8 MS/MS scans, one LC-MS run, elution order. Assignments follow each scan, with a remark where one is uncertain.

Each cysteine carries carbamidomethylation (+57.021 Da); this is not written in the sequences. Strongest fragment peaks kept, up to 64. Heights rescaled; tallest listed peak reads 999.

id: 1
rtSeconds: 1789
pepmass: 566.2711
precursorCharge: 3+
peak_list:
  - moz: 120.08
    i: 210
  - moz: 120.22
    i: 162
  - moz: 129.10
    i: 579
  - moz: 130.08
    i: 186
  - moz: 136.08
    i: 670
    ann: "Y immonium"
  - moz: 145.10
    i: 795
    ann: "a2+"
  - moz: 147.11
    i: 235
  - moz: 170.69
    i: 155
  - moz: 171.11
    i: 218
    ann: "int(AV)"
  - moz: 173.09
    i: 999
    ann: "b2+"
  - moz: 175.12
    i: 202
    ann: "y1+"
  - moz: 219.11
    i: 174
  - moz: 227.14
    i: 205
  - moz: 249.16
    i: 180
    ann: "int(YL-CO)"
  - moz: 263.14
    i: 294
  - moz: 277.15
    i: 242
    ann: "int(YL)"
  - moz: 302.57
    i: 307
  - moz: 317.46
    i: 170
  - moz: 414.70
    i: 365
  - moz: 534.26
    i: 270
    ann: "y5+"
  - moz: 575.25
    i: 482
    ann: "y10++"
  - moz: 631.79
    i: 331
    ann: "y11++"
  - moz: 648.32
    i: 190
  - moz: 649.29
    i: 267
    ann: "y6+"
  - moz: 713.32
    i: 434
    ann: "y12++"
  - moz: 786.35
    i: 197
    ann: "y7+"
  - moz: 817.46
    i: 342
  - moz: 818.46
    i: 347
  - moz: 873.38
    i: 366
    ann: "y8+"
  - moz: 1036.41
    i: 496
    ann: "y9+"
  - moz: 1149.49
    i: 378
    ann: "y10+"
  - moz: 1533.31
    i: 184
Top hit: TAVYLIM(+31.99)SHDSSQGR
Estimated probability: 0.90
Theoretical neutral mass: 1695.7886 Da
Error: +1.7 ppm
Bonds covered: 10 of 14

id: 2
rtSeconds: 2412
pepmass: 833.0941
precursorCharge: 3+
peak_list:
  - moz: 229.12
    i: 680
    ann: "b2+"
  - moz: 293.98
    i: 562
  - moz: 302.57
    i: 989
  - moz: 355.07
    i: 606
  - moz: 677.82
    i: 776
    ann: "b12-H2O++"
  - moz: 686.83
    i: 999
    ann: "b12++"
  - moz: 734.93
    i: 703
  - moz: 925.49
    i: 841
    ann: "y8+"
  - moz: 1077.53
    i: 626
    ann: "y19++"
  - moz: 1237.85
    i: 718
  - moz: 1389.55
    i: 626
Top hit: EVIDAHIEHAQEVVNSQAHQLK at M+2
Estimated probability: 0.60

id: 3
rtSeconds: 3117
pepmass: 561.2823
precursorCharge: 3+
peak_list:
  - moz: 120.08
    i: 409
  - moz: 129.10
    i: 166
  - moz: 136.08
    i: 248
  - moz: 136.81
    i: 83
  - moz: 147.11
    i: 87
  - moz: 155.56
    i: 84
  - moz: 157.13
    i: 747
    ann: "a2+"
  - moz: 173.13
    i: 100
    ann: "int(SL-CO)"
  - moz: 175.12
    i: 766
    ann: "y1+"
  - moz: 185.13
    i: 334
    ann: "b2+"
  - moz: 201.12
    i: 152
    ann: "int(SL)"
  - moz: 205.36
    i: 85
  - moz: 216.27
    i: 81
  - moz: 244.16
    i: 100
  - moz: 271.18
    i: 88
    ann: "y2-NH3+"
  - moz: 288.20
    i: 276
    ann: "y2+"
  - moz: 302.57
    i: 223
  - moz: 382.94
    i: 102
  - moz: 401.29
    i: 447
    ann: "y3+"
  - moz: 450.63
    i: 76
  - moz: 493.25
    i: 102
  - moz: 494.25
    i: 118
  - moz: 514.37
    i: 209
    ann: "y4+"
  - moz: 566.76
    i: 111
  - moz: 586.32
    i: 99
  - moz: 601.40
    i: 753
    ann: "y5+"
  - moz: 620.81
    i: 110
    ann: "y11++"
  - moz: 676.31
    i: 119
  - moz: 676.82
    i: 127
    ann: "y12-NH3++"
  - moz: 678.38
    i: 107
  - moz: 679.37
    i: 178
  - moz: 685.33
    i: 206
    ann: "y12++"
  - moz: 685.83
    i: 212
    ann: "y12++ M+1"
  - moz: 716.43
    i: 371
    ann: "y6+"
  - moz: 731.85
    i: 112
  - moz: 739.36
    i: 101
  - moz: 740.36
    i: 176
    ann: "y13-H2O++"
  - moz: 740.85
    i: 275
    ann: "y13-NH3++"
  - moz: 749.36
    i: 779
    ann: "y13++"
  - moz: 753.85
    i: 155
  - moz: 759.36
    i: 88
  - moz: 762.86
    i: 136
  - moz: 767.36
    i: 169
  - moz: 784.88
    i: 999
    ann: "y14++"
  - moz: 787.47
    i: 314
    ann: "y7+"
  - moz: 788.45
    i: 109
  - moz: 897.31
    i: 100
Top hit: LAQENTSEADSLLLR, carrying a sodium ion in place of a proton (+21.982 Da) at an undetermined site
Estimated probability: 0.90

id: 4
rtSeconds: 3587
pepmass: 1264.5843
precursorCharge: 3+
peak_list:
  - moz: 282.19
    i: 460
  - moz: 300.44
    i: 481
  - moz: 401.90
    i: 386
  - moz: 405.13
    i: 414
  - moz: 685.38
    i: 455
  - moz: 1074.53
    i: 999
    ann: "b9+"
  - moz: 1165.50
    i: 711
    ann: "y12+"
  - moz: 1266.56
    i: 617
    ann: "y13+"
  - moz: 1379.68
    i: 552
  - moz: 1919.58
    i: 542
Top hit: VPQTTRFEDGPNSTGVYM(+15.99)QASQLTGMDATGINDGSK at M+2
Estimated probability: 0.50

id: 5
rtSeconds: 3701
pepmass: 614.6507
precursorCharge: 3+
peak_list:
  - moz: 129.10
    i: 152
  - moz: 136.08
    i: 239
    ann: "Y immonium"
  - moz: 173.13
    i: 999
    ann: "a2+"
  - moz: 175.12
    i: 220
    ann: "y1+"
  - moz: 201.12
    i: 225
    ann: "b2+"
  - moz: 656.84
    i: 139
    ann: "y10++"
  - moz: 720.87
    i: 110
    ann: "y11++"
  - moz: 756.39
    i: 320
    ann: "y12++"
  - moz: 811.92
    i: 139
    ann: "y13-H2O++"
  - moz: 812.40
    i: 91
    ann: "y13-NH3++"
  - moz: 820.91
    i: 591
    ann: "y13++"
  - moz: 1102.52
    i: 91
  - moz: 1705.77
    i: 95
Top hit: SIEAQCLGFEVYLRR at M+1
Estimated probability: 0.90
Theoretical neutral mass: 1839.9302 Da
Bonds covered: 5 of 14

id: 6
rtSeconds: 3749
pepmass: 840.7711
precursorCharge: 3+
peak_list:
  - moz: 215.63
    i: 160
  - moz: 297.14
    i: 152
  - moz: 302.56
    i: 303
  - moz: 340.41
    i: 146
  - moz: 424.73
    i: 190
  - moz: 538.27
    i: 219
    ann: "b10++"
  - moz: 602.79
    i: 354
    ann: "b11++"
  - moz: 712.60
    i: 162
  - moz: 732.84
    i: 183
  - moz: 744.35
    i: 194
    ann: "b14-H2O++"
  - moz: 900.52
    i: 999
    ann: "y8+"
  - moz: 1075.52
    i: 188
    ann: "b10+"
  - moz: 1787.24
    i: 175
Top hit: DAPRHDQLAAEAETLPALTLTER at M+2
Estimated probability: 0.60

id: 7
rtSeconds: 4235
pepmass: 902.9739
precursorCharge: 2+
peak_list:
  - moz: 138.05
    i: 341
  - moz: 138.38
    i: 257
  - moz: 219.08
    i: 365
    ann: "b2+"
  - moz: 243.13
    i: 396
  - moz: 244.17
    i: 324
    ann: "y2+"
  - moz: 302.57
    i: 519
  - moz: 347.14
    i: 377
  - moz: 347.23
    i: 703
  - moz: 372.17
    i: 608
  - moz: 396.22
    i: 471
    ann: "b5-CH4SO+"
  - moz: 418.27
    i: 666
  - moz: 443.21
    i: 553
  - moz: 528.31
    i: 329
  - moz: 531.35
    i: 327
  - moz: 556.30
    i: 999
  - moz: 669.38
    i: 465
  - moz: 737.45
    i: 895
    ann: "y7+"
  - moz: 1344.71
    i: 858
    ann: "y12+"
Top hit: AM(+15.99)IGAPFAEYPPVSIPK at M+1
Estimated probability: 0.80

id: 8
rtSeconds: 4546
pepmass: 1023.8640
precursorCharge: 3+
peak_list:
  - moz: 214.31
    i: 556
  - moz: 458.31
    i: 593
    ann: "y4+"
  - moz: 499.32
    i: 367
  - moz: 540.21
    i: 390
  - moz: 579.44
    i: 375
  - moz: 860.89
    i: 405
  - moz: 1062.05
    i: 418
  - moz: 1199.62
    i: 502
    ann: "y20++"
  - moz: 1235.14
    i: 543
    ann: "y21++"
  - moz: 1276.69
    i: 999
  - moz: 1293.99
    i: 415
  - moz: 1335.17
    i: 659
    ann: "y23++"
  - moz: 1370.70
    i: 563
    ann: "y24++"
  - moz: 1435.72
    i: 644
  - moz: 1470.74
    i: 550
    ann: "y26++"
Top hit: KAEAEAAYIALLDRNPENSLYYDALVR at M+1
Estimated probability: 0.60

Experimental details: Source organism: Aspergillus brasiliensis CBS 101740. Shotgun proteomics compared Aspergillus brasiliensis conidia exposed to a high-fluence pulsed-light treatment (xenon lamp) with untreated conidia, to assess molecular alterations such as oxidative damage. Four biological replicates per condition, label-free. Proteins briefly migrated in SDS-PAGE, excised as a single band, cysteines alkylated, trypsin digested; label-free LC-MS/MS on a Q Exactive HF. Sample conditions: strain: CBS 101740; material: conidia; treatment: untreated control; dose: 0 J/cm2. Protease used: trypsin. Which instrument? Q Exactive HF.